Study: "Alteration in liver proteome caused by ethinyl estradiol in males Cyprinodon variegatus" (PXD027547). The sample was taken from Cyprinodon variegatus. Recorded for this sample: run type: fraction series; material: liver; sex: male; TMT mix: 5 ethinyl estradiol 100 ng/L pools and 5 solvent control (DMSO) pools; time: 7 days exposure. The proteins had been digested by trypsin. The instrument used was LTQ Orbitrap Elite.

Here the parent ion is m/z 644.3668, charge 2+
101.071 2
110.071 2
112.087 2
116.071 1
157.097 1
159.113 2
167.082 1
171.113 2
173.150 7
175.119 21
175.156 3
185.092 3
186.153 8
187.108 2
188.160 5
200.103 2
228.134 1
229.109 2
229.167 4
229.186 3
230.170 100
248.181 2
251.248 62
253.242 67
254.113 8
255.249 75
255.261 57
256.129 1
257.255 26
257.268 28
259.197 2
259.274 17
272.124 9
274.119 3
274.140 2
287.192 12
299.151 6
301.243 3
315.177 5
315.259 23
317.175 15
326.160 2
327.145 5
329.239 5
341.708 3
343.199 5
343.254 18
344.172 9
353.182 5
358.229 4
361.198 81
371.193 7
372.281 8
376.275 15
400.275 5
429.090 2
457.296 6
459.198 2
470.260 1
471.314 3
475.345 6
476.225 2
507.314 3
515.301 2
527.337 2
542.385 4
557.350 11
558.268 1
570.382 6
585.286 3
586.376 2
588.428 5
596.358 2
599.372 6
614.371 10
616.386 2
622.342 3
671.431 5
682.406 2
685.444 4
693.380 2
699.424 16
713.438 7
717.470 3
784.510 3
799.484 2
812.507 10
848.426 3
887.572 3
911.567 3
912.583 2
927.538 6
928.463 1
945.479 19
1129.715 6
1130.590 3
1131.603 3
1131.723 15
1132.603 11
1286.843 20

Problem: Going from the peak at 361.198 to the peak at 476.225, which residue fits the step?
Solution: gap=115.027; residue=aspartate (D); residue mass=115.027

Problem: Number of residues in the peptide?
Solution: 9 residues.

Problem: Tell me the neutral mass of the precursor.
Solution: (m/z − 1.00728) × 2 = 1286.719 Da.

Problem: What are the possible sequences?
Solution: [TMT6plex]-LPSSVVDWR
Assignment confidence: 99%

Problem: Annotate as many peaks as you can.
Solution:
mz,ion
175.119,y1
361.198,y2
476.225,y3
848.426,y7
945.479,y8
343.254,b1
527.337,b3
614.371,b4
713.438,b5
812.507,b6
927.538,b7
344.172,y2-NH3
459.198,y3-NH3
558.268,y4-NH3
596.358,b4-H2O
315.259,a1
586.376,a4
685.444,a5
784.510,a6
254.113,int PSS-H2O
256.129,int SSV-H2O
272.124,int PSS
274.140,int SSV
371.193,int PSSV
470.260,int PSSVV
585.286,int PSSVVD
112.087,R-NH3 immonium
230.170,cleaved tag

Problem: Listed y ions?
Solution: y1, y2, y3, y7 and y8.

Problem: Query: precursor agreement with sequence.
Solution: theoretical_mz=644.3666; error=+0.4 ppm.

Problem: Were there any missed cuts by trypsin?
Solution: None were missed.

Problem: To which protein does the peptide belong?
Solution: Perforin-1-like (A0A3Q2E3W9), residues 88 to 96; number of other genes with the same peptide: 2.